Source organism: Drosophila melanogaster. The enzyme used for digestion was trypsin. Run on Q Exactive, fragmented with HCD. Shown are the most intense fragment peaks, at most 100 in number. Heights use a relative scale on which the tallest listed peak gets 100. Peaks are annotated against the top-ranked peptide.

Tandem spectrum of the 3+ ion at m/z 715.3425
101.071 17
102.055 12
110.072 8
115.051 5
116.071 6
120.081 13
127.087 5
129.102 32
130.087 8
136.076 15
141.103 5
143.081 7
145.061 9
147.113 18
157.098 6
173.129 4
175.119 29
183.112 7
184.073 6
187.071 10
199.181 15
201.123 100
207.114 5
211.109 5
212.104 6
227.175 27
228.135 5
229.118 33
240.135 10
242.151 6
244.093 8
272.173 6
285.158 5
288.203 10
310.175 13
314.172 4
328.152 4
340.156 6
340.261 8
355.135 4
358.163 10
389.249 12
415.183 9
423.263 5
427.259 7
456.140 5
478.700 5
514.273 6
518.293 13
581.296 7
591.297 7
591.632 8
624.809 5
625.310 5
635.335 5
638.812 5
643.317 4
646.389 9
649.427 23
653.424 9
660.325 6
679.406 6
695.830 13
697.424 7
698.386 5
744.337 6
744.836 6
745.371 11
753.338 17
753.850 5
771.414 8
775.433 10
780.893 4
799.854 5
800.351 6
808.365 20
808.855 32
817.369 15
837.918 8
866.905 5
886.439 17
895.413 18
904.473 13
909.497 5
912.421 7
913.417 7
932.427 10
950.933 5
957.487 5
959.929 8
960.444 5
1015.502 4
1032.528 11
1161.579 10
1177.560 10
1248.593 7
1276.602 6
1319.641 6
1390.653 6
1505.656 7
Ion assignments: [(175.119, "y1 +R"), (272.173, "y2 +P"), (514.273, "y4 +NQ"), (643.317, "y5 +E"), (771.414, "y6 +K"), (886.439, "y7 +D"), (957.487, "y8 +A"), (1177.560, "y10 +GY"), (1248.593, "y11 +A"), (624.809, "y11^2"), (1319.641, "y12 +A"), (660.325, "y12^2"), (745.371, "y14^2 +GL"), (780.893, "y15^2 +A"), (837.918, "y17^2 +GG"), (145.061, "b2 +GS"), (625.310, "y5-H2O"), (184.073, "b3-H2O"), (355.135, "b6-H2O"), (101.071, "Imm-Q"), (102.055, "Imm-E"), (136.076, "Imm-Y")]
Peptide call: GSGGGGPGGAGLAAGYADKENQPR [firm]
Mods: none; Chemical formula: C88H138N30O33; Mass error: +0.7 ppm; Protein: Zinc finger protein swm (swm, Q9VIV2); Location: 209-232; Organism: Drosophila melanogaster; Cleavage: one end was not made by the enzyme